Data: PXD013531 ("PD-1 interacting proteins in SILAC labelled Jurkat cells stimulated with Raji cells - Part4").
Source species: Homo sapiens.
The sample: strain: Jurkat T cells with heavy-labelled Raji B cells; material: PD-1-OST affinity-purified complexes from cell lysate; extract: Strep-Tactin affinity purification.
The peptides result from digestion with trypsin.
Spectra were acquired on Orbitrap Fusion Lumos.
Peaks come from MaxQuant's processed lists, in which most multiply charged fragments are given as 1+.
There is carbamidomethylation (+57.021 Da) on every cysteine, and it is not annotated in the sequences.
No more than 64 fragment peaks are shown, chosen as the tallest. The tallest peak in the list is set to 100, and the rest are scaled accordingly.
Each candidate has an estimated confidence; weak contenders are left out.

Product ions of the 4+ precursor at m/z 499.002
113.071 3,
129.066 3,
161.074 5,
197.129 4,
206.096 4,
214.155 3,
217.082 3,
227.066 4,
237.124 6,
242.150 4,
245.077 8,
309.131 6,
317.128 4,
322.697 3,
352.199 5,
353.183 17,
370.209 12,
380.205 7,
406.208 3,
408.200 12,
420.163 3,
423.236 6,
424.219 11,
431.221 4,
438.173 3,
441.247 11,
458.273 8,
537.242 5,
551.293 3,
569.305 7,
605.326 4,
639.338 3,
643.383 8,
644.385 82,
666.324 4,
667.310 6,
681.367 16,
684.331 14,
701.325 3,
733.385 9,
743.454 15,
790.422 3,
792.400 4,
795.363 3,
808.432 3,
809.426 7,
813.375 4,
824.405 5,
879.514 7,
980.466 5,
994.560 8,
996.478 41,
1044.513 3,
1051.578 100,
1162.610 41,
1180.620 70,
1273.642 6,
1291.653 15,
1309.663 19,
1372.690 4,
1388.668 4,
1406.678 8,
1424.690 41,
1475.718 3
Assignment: QLQAQDEEGGGHVPER[Label:13C(6)15N(4)]PK[Label:13C(6)15N(2)]
Certainty: 0.99
Mods: a heavy SILAC label on R16 and a heavy SILAC label on K18 | Elemental formula: C70[13C]12H131N21[15N]6O30 | Share of listed intensity explained: 72% | Species: Homo sapiens | Precursor neutral mass: 1991.979 Da | Stretches of unproven order: Q1-L2, G10-H12, P14-K18
Annotation: 197.129 [internal VP], 214.155 [a2], 217.082 [internal DE-CO], 227.066 [internal DE-H2O], 242.150 [b2], 245.077 [internal DE], 309.131 [internal GGGH], 322.697 [y5 2+], 352.199 [b3-H2O], 353.183 [b3-NH3], 370.209 [b3], 423.236 [b4-H2O], 424.219 [b4-NH3], 441.247 [b4], 551.293 [b5-H2O], 569.305 [b5], 644.385 [y5], 666.324 [b6-H2O], 667.310 [b6-NH3], 684.331 [b6], 743.454 [y6], 795.363 [b7-H2O], 813.375 [b7], 994.560 [y9], 1051.578 [y10], 1162.610 [y11-H2O], 1180.620 [y11], 1291.653 [y12-H2O], 1309.663 [y12], 1406.678 [y13-H2O], 1424.690 [y13]